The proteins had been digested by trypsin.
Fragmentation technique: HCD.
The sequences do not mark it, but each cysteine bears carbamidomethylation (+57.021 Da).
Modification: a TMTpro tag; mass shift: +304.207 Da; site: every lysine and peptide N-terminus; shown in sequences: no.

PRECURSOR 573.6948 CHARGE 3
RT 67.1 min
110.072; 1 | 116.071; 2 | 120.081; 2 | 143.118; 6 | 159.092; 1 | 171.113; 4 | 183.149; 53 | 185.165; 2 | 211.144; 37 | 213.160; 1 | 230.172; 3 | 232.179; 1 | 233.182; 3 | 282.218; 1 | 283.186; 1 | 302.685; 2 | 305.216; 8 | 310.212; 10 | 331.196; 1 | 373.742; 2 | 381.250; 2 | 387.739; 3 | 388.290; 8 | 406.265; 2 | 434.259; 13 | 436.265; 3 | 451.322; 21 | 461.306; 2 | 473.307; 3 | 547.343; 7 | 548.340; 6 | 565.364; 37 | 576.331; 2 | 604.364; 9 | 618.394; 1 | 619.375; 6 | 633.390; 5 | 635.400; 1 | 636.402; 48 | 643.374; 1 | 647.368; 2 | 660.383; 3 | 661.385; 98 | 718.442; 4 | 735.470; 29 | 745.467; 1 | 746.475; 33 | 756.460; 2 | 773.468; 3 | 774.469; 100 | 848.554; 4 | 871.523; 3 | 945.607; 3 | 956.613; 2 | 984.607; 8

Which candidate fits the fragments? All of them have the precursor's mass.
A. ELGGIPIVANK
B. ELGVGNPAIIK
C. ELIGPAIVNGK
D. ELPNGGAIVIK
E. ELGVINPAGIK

(A)
The counts of b and y ions that match are 15 for A, 4 for B, 3 for C, 3 for D and 4 for E.

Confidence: confident
Peak labels: 774.469 is b5, 661.385 is b4, 183.149 is int(IP-CO), 636.402 is y3, 211.144 is int(IP), 565.364 is y2, 746.475 is a5, 735.470 is y4, 451.322 is y1, 434.259 is b1, 310.212 is int(PIV), 604.364 is b3, 984.607 is b7, 305.216 is intact tag, 547.343 is b2, 548.340 is y2-NH3, 143.118 is int(LG-CO), 619.375 is y3-NH3, 633.390 is a4, 848.554 is y5, 718.442 is y4-NH3, 171.113 is int(LG), 945.607 is y6, 473.307 is y6++, 871.523 is b6, 381.250 is int(GIPI), 756.460 is b5-H2O, 185.165 is int(IV-CO), 406.265 is a1, 956.613 is a7, 283.186 is y2++, 213.160 is int(IV), 618.394 is y3-H2O, 643.374 is b4-H2O